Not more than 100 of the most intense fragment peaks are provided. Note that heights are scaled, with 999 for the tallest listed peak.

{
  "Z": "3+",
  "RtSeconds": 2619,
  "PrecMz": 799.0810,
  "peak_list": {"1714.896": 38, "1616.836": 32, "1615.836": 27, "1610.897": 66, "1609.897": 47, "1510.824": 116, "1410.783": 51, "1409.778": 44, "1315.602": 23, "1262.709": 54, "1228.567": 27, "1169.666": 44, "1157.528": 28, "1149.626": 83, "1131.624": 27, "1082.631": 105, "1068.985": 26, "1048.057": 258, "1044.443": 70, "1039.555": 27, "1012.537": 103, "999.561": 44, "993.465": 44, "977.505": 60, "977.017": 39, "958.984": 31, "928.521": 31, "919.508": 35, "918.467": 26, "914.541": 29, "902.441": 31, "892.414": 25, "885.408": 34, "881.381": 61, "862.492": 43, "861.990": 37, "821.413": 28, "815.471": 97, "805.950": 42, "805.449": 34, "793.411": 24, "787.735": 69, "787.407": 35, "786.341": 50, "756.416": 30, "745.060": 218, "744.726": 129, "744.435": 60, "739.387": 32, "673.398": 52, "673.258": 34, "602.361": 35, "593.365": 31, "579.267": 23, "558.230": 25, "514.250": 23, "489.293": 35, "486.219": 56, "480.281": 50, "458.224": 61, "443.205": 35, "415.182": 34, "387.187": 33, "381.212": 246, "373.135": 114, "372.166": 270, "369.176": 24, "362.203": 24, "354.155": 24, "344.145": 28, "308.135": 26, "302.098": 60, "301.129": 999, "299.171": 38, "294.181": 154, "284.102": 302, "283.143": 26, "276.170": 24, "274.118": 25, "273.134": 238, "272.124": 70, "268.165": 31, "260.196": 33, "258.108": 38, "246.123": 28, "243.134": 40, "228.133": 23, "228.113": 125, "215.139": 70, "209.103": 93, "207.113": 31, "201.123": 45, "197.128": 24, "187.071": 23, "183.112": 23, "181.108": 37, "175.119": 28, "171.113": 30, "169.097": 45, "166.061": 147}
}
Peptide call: YHAADDIVTFIGDRVELVSFK
Confidence: 99%
Mods: none | Elemental formula: C110H167N27O33 | Calculated monoisotopic mass: 2394.2220 Da | Protein match: Trk system potassium uptake protein TrkA (Cthe_3183, A3DK99) | Location: 137-157 | Stretches of unproven order: G12-D13, R14-E16, F20-K21
Ions assigned:
- IG internal, 171.113
- HA-CO internal, 181.108
- VT-H2O internal, 183.112
- AD internal, 187.071
- VT internal, 201.123
- HA internal, 209.103
- EL-CO internal, 215.139
- EL internal, 243.134
- AAD internal, 258.108
- a2, 273.134
- y2-H2O, 276.170
- y2, 294.181
- b2, 301.129
- ADD internal, 302.098
- DDI internal, 344.145
- b3-H2O, 354.155
- b3, 372.166
- AADD internal, 373.135
- y3, 381.212
- ADDI internal, 415.182
- b4, 443.205
- y4, 480.281
- y8²⁺, 489.293
- b5, 558.230
- y5, 593.365
- b6, 673.258
- y20³⁺, 744.726
- y20³⁺ isotope, 745.060
- b7, 786.341
- precursor-NH3³⁺, 793.411
- y14²⁺, 805.449
- y14²⁺ isotope, 805.950
- y15²⁺, 861.990
- y15²⁺ isotope, 862.492
- b8, 885.408
- y16²⁺, 919.508
- y17²⁺, 977.017
- y18²⁺, 1012.537
- y19²⁺, 1048.057
- y10-H2O, 1131.624
- y10, 1149.626
- y11, 1262.709
- y12, 1409.778
- y12 isotope, 1410.783
- y13, 1510.824
- y14, 1609.897
- y14 isotope, 1610.897

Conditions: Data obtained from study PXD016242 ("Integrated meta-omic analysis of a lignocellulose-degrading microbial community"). Protein digestion was performed with trypsin. The peptide ions were fragmented by HCD; the mass spectrometer was Q Exactive.